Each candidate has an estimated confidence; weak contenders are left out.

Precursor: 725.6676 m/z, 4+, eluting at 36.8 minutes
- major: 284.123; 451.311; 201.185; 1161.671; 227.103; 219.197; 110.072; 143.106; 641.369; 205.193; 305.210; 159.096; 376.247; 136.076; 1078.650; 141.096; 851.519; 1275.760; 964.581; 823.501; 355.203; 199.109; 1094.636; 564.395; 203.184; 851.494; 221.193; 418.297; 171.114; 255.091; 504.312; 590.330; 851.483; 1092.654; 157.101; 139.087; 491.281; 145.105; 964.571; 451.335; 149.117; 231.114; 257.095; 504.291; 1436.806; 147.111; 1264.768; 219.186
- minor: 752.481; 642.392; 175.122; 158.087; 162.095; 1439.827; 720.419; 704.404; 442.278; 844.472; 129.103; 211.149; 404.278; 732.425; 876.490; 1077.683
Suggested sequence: [iTRAQ8plex]-AQHPLLQSLFPEGVPTQTSLK[iTRAQ8plex]
ID confidence: 99%
Modified residues: an iTRAQ 8-plex tag on the N-terminus and an iTRAQ 8-plex tag on K21 | Chemical formula: C118[13C]14H215N33[15N]2O37 | Calculated mass: 2898.6429 Da | Precursor error: -0.5 ppm | Bond coverage: 11 of 20 | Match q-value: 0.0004 | Source protein: Unconventional myosin-Ia (MYO1A, A0ABI7Y613) | Measured neutral mass: 2898.641 Da | Order not shown by the fragments: P4-L5, S8-F10, P11-V14, P15-Q17, T18-S19
Annotation:
110.072: immonium H
284.123: internal PEG
305.210: whole tag
376.247: b1
451.311: y1
504.312: b2
564.395: y2
641.369: b3
720.419: b10²⁺
752.481: y4
823.501: a5
851.494: b5
964.571: y6-NH3
964.581: b6
1078.650: y7
1092.654: b7
1161.671: b8-H2O
1275.760: b9-NH3
1439.827: b10

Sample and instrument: The specimen is from Felis catus. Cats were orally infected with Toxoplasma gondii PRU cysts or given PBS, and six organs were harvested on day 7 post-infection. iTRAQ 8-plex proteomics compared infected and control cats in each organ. Sample details: time: 7 days post-infection. Enzyme: trypsin. Instrument: TripleTOF 5600.